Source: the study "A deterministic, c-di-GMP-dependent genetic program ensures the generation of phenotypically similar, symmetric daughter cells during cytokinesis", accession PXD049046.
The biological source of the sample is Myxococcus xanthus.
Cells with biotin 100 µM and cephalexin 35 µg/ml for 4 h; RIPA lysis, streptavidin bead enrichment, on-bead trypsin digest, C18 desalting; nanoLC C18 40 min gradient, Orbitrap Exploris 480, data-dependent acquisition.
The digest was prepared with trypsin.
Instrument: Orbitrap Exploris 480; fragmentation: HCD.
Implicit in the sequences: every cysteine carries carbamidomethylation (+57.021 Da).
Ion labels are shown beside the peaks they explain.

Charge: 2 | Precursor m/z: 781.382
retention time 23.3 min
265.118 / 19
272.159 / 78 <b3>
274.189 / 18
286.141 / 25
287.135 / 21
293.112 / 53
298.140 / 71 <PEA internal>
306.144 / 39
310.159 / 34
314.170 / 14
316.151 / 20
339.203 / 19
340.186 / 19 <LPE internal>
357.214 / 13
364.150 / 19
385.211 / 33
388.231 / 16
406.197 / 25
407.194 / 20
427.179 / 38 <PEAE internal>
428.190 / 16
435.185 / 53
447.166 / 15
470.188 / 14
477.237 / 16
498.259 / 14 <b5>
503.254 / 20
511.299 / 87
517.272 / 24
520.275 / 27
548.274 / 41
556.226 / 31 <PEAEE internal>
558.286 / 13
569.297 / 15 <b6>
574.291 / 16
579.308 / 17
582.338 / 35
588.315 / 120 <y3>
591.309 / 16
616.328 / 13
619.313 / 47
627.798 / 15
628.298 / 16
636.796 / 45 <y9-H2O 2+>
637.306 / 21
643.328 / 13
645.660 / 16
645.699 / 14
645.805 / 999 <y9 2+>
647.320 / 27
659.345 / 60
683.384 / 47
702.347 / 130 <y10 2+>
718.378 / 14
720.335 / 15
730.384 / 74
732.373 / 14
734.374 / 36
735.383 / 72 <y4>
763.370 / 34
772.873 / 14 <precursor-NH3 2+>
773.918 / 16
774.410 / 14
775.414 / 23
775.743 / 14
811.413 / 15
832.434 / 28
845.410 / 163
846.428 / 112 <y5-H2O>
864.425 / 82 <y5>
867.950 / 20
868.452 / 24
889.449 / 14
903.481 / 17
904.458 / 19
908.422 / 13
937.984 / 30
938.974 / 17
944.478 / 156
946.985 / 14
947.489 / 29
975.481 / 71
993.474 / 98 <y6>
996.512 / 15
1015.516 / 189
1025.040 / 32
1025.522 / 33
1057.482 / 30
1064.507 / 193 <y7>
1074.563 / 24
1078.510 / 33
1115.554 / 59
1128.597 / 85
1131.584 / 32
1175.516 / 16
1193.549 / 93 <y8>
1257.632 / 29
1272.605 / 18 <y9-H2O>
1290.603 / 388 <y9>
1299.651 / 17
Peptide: SALPEAEEFK(bio)SK [leaning, 75%]; or SALPEAEEFKSK(bio) [doubtful, 15%]
Same sequence; the site is what is uncertain.
Precursor neutral mass: 1560.749 Da